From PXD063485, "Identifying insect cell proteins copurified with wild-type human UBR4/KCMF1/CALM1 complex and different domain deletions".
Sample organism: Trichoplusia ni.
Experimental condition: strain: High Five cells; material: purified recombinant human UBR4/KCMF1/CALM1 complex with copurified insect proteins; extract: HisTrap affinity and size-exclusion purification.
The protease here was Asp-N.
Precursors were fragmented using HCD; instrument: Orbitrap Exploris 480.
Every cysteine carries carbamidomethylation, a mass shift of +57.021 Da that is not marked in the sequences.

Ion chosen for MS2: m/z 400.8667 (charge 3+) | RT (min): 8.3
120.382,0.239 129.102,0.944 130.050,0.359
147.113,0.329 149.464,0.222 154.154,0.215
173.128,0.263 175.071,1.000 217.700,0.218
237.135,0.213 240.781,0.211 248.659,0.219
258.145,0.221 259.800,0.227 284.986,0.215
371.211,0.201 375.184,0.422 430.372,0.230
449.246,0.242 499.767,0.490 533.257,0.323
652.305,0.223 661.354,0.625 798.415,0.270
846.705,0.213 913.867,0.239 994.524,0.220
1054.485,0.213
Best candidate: DSTVHKEEQK (near certain, 99%)
Modifications: none
Explained intensity: 54%
Backbone bonds with an ion: 6 of 9
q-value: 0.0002
From protein: Titin homolog (LOC113500926, A0A7E5WB68)
Protein positions: 943-952
Observed mass: 1199.578 Da
Residues the ladder does not order: D1-S2, E7-Q9
Peaks accounted for: {"y1-H2O": 129.102, "y1": 147.113, "a2": 175.071, "int. VH": 237.135, "y2-NH3": 258.145, "y7²⁺": 449.246, "y8²⁺": 499.767, "y4": 533.257, "y5": 661.354, "y6": 798.415, "b9": 1054.485}